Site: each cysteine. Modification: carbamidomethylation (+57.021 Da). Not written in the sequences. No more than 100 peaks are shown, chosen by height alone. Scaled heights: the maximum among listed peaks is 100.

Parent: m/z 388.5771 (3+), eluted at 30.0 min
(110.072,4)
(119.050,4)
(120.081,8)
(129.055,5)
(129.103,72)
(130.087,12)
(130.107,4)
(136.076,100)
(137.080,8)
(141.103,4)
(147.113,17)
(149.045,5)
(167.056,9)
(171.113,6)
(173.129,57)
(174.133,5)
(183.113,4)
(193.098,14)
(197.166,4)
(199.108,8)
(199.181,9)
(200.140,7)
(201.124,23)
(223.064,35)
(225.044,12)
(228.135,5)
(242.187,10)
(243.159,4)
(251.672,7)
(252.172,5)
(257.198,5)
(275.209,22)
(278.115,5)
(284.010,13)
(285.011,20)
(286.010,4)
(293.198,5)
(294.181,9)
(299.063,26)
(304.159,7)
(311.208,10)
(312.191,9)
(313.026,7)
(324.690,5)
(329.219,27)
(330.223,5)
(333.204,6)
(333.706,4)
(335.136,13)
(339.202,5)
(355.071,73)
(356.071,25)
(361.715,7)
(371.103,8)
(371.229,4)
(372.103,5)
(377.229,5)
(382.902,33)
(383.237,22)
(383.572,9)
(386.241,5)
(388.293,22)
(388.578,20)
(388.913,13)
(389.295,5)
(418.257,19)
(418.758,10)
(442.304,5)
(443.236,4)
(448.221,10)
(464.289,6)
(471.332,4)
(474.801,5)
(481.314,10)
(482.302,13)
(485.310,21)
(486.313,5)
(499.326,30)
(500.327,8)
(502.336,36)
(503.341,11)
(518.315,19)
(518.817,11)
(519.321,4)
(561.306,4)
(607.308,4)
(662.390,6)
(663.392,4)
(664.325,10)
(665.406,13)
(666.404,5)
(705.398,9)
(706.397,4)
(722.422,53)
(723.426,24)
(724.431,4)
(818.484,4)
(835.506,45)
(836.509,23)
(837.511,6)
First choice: KSILGYNLKK
Reliability: 0.99
Calculated mass: 1162.7074 Da
Precursor mass error: +1.8 ppm
Backbone bonds with an ion: 8 of 9
Protein: Galactosylceramide sulfotransferase (GAL3ST1, Q99999)
Organism: Homo sapiens
Order not fixed by the main ion series: N7-L8
Peak annotations: 129.103: y1-H2O, 130.087: y1-NH3, 130.107: y1-H2O 13C, 136.076: immonium Y, 137.080: immonium Y 13C, 147.113: y1, 171.113: int. LG, 173.129: int. SI-CO, 174.133: int. SI-CO 13C, 183.113: int. SI-H2O, 199.108: b2-NH3, 200.140: int. NL-CO, 201.124: int. SI, 228.135: int. NL, 242.187: int. LK, 243.159: y4-NH3(2+), 251.672: y4(2+), 252.172: y4(2+) 13C, 257.198: y2-H2O, 275.209: y2, 278.115: int. YN, 311.208: b3-H2O, 312.191: b3-NH3, 324.690: y5-NH3(2+), 329.219: b3, 330.223: b3 13C, 333.204: y5(2+), 333.706: y5(2+) 13C, 335.136: int. GYN, 361.715: y6(2+), 371.229: int. SILG, 382.902: precursor-NH3(3+), 383.237: precursor-NH3(3+) 13C, 383.572: precursor-NH3(3+) 13C2, 388.578: precursor(3+), 388.913: precursor(3+) 13C, 418.257: y7(2+), 418.758: y7(2+) 13C, 442.304: b4, 448.221: int. LGYN, 471.332: a5, 474.801: y8(2+), 481.314: b5-H2O, 482.302: b5-NH3, 485.310: y4-NH3, 486.313: y4-NH3 13C, 499.326: b5, 500.327: b5 13C, 502.336: y4, 503.341: y4 13C, 518.315: y9(2+), 518.817: y9(2+) 13C, 519.321: y9(2+) 13C2, 662.390: b6, 663.392: b6 13C, 665.406: y5, 666.404: y5 13C, 705.398: y6-NH3, 706.397: y6-NH3 13C, 722.422: y6, 723.426: y6 13C, 724.431: y6 13C2, 818.484: y7-NH3, 835.506: y7, 836.509: y7 13C, 837.511: y7 13C2

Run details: Organism: Homo sapiens. For these spectra the fragmentation method was HCD.